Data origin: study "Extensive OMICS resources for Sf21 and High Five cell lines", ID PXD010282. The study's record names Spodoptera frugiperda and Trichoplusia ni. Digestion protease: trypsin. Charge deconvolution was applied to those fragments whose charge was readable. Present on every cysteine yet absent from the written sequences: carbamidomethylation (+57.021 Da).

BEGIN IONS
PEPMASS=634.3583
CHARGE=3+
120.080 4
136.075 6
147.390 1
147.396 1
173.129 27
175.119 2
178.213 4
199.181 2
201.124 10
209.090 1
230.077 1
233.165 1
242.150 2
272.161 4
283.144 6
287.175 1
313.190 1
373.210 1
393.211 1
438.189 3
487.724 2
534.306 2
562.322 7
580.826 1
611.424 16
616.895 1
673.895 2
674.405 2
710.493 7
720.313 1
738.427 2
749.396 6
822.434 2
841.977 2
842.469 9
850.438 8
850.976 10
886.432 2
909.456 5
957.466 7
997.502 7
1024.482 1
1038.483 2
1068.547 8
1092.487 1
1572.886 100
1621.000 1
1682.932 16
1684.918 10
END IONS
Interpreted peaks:
y1 +R: 175.119
y5: 611.424
y6 +V: 710.493
y11++: 673.895
y12++ +E: 738.427
y13 +P: 1572.886
y14++ +Q: 850.976
b2 +SI: 201.124
y14-H2O: 1682.932
y14-H2O++: 841.977
y14-NH3++: 842.469
a2: 173.129
internal-IQ: 242.150
Possible peptides: {"SIQPEDREHVVPLILR": 0.60, "SIQPEDREHVVPIILR": 0.35}
I/L variants: identical fragment masses.
Measured neutral mass: 1900.053 Da